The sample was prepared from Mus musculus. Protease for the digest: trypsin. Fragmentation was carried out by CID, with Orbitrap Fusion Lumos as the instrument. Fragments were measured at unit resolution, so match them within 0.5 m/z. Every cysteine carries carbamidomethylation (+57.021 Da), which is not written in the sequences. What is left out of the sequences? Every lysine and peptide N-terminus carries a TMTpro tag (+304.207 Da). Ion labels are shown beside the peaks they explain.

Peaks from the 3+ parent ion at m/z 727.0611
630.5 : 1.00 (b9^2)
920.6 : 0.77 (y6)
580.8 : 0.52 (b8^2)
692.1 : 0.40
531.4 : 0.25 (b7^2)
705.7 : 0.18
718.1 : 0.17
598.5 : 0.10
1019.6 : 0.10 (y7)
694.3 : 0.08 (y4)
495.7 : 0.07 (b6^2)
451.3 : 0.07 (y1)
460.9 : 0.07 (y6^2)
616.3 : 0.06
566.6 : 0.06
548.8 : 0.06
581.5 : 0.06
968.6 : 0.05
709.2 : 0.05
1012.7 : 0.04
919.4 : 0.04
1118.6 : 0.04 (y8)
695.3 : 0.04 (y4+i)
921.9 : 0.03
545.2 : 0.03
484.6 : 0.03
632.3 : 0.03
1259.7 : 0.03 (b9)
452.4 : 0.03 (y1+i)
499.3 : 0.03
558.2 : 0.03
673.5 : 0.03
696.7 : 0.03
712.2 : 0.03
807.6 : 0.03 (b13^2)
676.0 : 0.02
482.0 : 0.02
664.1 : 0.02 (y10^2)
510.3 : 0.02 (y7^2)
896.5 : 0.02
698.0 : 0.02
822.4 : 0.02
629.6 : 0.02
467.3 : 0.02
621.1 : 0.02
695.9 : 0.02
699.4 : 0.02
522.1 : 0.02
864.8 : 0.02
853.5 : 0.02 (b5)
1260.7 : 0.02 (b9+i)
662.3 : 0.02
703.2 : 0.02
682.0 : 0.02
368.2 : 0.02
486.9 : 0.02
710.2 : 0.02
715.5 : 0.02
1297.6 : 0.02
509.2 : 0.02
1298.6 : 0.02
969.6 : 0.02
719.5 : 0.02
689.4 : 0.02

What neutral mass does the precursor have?
In daltons, 2178.161, from (m/z − 1.00728) × 3.

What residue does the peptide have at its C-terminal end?
It is lysine (K).

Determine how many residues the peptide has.
It has 15 residues.

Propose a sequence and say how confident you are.
M[+15.9949]VSQSHAVVPEGADK (confidence 0.99)